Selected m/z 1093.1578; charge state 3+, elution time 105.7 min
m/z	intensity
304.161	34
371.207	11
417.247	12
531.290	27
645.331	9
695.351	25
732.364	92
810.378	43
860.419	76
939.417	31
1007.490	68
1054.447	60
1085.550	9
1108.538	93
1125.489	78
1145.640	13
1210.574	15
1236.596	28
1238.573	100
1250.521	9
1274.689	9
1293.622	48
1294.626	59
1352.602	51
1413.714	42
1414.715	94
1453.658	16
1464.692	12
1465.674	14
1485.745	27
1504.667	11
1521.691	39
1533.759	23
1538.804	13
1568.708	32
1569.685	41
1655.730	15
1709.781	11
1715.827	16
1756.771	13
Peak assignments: {"1238.57": "b(10)+", "1108.54": "y(9)+", "732.36": "y(6)+", "1125.49": "b(9)+", "860.42": "y(7)+", "1007.49": "y(8)+", "1054.45": "b(8)+", "1294.63": "y(11)+ 13C", "1352.60": "b(11)+", "1293.62": "y(11)+", "810.38": "b(6)+", "1521.69": "y(14)+", "304.16": "y(2)+", "1568.71": "b(13)+", "939.42": "b(7)+", "1236.60": "y(10)+", "531.29": "y(4)+", "695.35": "b(5)+", "1453.66": "b(12)+", "1655.73": "b(14)+", "1210.57": "a(10)+", "1756.77": "b(15)+", "417.25": "y(3)+", "1464.69": "y(13)+", "1709.78": "y(16)+", "1504.67": "y(14)-NH3+", "645.33": "y(5)+"}
Top candidate: YRDFIDEDALNTDSTGGNGQTFQSNNIER (99%)
Share of listed intensity explained: 77% | Bonds covered: 22 of 28 | Species: Pseudomonas aeruginosa | Neutral mass: 3276.452 Da | Order taken from the database: Y1-I5, G17-N18, E28-R29

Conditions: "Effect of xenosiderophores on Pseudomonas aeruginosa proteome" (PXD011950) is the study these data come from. The sample under study is from Pseudomonas aeruginosa PAO1. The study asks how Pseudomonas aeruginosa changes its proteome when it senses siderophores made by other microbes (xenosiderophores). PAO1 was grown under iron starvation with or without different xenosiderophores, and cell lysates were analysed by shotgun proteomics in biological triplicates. Sample details: strain: PAO1; material: cell lysate; medium: iron-starvation medium. For digestion, trypsin was used. Note that the instrument was Q Exactive.